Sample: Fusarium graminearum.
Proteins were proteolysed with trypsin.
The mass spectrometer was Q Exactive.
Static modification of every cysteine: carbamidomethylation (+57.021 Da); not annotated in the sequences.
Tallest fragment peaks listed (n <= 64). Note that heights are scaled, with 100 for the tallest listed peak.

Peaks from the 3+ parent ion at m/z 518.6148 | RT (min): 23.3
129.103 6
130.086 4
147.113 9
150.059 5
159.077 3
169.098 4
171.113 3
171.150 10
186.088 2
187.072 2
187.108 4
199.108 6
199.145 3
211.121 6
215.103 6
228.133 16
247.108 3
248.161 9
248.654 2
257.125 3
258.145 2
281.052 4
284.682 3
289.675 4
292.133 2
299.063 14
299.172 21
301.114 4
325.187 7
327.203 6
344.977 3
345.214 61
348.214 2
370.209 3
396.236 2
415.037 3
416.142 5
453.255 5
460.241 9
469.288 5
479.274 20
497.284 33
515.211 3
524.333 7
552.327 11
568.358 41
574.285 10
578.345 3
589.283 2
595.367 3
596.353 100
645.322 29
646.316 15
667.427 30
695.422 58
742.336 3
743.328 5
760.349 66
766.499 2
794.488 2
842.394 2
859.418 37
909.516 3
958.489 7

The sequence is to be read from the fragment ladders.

The neutral mass of the precursor (m/z 518.6148, 3+) is 1552.823 Da.

y series, C-terminal residue first, counted from water plus a proton (19.018):
y1 147.113: +128.095 = K
y2 248.161: +101.048 = T
y3 345.214: +97.053 = P
y4 460.241: +115.027 = D
y5 574.285: +114.044 = N
y6 645.322: +71.037 = A
y7 760.349: +115.027 = D
y8 859.418: +99.069 = V
y9 958.489: +99.071 = V
From the last y ion up to MH+: 595.34 = an unread stretch

b ladder (N-terminus first), start = proton (1.007):
b(n) 396.236: +395.229 = an unread stretch
b(n) 497.284: +101.048 = T
b(n) 596.353: +99.069 = V
b(n) 695.422: +99.069 = V
b(n) 794.488: +99.066 = V
b(n) 909.516: +115.028 = D

That gives <gap 395.229>TVVVDANDPTK; these steps do not settle the rest.

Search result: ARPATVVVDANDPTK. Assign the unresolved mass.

The gap of 395.229 is ARPA, calculated 395.228.
Whole peptide: calculated 1552.821 Da, measured 1552.823.

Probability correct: 0.99
Peak identities: 129.103 -> y1-H2O | 130.086 -> y1-NH3 | 147.113 -> y1 | 159.077 -> int DA-CO | 169.098 -> int PA | 171.113 -> int PT-CO | 171.150 -> int VV-CO | 186.088 -> int AN | 187.072 -> int DA | 187.108 -> int VD-CO | 199.108 -> int PT | 199.145 -> int VV | 211.121 -> b2-NH3 | 215.103 -> int VD | 248.161 -> y2 | 289.675 -> b6-H2O++ | 301.114 -> int DAN | 327.203 -> y3-H2O | 345.214 -> y3 | 348.214 -> b7++ | 396.236 -> b4 | 416.142 -> int DAND | 460.241 -> y4 | 469.288 -> a5 | 479.274 -> b5-H2O | 497.284 -> b5 | 568.358 -> a6 | 574.285 -> y5 | 578.345 -> b6-H2O | 596.353 -> b6 | 645.322 -> y6 | 667.427 -> a7 | 695.422 -> b7 | 742.336 -> y7-H2O | 743.328 -> y7-NH3 | 760.349 -> y7 | 766.499 -> a8 | 794.488 -> b8 | 842.394 -> y8-NH3 | 859.418 -> y8 | 909.516 -> b9 | 958.489 -> y9